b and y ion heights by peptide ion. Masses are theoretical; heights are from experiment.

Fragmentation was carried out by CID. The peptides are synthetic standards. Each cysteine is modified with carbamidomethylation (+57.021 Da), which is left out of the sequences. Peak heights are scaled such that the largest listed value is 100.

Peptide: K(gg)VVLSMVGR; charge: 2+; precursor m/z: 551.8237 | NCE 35
> 175.119,"2" (y1+)
> 232.140,"8" (y2+)
> 331.209,"6" (y3+)
> 342.214,"26" (b2+)
> 441.282,"37" (b3+)
> 462.249,"9" (y4+)
> 641.398,"5" (b5+)
> 662.365,"59" (y6+)
> 761.434,"100" (y7+)
> 772.439,"4" (b6+)
> 860.502,"5" (y8+)
> 871.507,"8" (b7+)
> 928.528,"1" (b8+)

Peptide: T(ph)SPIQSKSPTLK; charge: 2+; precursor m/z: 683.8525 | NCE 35
> 260.197,"4" (y2+)
> 269.053,"2" (b2+)
> 361.245,"3" (y3+)
> 380.732,"2" (y7++)
> 444.761,"7" (y8++)
> 458.297,"11" (y4+)
> 501.303,"4" (y9++)
> 503.734,"3" (b9++)
> 545.329,"22" (y5+)
> 549.830,"100" (y10++)
> 554.258,"3" (b10++)
> 593.346,"69" (y11++)
> 607.249,"4" (b5+)
> 610.800,"6" (b11++)
> 673.424,"7" (y6+)
> 694.281,"1" (b6+)
> 760.456,"12" (y7+)
> 822.376,"1" (b7+)
> 888.515,"3" (y8+)
> 909.408,"4" (b8+)
> 1001.599,"6" (y9+)
> 1098.652,"3" (y10+)
> 1107.508,"2" (b10+)
> 1220.592,"4" (b11+)

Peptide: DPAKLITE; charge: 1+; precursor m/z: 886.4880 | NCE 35
> 284.124,"5" (b3+)
> 412.219,"13" (b4+)
> 525.303,"24" (b5+)
> 603.371,"11" (y5+)
> 638.387,"80" (b6+)
> 674.408,"7" (y6+)
> 739.435,"40" (b7+)
> 771.461,"100" (y7+)

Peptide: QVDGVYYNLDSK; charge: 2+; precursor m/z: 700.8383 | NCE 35
> 228.134,"3" (b2+)
> 234.145,"5" (y2+)
> 343.161,"2" (b3+)
> 349.172,"5" (y3+)
> 400.183,"2" (b4+)
> 462.256,"5" (y4+)
> 499.251,"10" (b5+)
> 576.299,"15" (y5+)
> 587.275,"5" (y10++)
> 662.314,"4" (b6+)
> 739.362,"36" (y6+)
> 825.378,"2" (b7+)
> 902.425,"100" (y7+)
> 1001.494,"5" (y8+)
> 1052.505,"2" (b9+)
> 1058.515,"9" (y9+)
> 1167.532,"5" (b10+)
> 1173.542,"25" (y10+)
> 1254.564,"2" (b11+)